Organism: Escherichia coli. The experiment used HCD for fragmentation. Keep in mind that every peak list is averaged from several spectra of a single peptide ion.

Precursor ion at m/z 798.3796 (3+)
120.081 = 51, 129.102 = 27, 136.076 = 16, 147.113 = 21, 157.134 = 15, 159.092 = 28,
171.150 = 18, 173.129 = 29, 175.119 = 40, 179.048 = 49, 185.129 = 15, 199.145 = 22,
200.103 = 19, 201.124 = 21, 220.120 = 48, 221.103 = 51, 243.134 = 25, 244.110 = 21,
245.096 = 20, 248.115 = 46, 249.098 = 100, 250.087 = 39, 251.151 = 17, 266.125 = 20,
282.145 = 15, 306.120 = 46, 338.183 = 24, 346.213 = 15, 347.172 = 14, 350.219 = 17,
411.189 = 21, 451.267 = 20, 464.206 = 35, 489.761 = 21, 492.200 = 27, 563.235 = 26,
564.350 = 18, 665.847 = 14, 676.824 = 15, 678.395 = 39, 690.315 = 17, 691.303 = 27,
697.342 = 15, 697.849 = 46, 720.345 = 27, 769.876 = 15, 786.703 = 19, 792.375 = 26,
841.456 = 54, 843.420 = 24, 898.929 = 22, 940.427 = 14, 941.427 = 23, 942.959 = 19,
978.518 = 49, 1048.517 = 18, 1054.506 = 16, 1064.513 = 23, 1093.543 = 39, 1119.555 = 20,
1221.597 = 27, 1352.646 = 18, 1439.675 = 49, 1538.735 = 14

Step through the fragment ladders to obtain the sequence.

The neutral mass calculated from the precursor m/z 798.3796 and charge 3+ is 2392.117 Da.

From the C-terminus, the y series, with water plus one proton (19.018) as its origin:
y1 175.119: +156.101 = R
y2 338.183: +163.064 = Y
y3 451.267: +113.084 = L/I
y4 564.350: +113.083 = L/I
y5 678.395: +114.045 = N
y6 841.456: +163.061 = Y
y7 978.518: +137.062 = H
y8 1093.543: +115.025 = D
y9 1221.597: +128.054 = Q
y10 1352.646: +131.049 = M
y11 1439.675: +87.029 = S
y12 1538.735: +99.060 = V
Interval from the last y ion to the full peptide (MH+): 854.39 = an unread stretch

These steps get as far as [gap 854.39]VSMQDHYNLLYR, leaving the gaps open. L = Leu or Ile.

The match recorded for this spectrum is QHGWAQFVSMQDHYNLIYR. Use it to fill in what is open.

Gap 854.39 -> QHGWAQF (854.382)
Peptide mass: 2392.117 Da (calculated).

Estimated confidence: 99%
Peaks accounted for:
imm F: 120.081
imm Y: 136.076
imm W: 159.092
y1: 175.119
int(AQ): 200.103
int(GW): 244.110
b2-H2O: 248.115
b2-NH3: 249.098
b2: 266.125
b3-NH3: 306.120
y2: 338.183
int(AQF): 347.172
y3: 451.267
y7(2+): 489.761
b4-NH3: 492.200
b5-NH3: 563.235
y4: 564.350
y10(2+): 676.824
y5: 678.395
b6-H2O: 690.315
b6-NH3: 691.303
y11(2+): 720.345
y12(2+): 769.876
precursor-H2O(3+): 792.375
y6: 841.456
y13(2+): 843.420
y14-NH3(2+): 898.929
y15(2+): 942.959
y7: 978.518
y17(2+): 1064.513
y8: 1093.543
y9: 1221.597
y10: 1352.646
y11: 1439.675
y12: 1538.735